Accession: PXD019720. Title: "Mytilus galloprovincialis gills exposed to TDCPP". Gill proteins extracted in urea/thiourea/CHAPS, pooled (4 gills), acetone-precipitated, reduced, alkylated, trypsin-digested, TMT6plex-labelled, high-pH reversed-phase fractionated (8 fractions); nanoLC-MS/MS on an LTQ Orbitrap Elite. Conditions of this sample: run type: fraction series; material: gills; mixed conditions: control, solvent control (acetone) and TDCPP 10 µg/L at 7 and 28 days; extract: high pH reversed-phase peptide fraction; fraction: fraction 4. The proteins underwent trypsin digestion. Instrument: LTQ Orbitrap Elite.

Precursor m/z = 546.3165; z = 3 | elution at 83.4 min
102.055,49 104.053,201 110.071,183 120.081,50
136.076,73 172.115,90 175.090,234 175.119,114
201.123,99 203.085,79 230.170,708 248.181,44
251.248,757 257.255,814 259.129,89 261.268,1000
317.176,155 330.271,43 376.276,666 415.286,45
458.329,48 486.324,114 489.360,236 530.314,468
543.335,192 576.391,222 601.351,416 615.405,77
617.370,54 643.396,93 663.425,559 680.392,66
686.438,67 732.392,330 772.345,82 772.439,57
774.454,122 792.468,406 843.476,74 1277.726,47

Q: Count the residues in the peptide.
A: Length: 11 residues.

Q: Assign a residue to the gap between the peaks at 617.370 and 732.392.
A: A gap of 115.022 fits aspartate (D), residue mass 115.027.

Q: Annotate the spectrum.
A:
376.276,y1
489.360,y2
576.391,y3
663.425,y4
792.468,y5
203.085,b2
617.370,b4
732.392,b5
774.454,y5-H2O
175.090,a2
486.324,int AGK[TMT6plex]
530.314,int GK[TMT6plex]D
601.351,int AGK[TMT6plex]D
643.396,int GK[TMT6plex]DI
102.055,E immonium
104.053,M immonium
230.170,cleaved tag

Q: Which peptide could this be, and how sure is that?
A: MAGK[TMT6plex]DIESSIK[TMT6plex]
Confidence: secure, 99%
Alternative assignments: none found